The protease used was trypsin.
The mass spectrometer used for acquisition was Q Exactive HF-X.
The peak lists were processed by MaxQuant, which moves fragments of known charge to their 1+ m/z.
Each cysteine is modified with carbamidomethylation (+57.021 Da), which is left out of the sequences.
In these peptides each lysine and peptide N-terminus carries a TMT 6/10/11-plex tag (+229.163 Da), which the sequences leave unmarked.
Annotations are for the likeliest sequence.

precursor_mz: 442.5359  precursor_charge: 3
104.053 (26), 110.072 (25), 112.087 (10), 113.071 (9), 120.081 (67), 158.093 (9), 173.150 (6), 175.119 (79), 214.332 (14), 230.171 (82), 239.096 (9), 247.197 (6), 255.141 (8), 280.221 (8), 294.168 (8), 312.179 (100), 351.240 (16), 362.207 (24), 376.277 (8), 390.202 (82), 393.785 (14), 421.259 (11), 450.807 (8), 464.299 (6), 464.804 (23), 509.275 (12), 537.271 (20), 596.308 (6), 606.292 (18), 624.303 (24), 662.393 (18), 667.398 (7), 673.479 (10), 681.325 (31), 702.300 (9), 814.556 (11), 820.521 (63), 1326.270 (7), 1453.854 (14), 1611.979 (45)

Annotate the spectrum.
y1 +R (175.119) | y2 +H (312.179) | y6 (702.300) | b1 +C (390.202) | b2 +F (537.271) | b3 +S (624.303) | b4 +G (681.325) | y1-17 (158.093) | y2-18 (294.168) | b3-18 (606.292) | a1 (362.207) | a2 (509.275) | a3 (596.308) | immonium M (104.053) | immonium H (110.072) | immonium R-17 (112.087) | immonium F (120.081) | tag ion (230.171)

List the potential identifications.
CFSGMSDHR (0.99)

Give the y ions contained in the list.
y1, y2 and y6.

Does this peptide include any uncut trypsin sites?
Count: 0.

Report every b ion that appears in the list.
b1, b2, b3 and b4.

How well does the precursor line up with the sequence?
Error in ppm: +0.3 (calculated m/z 442.5358).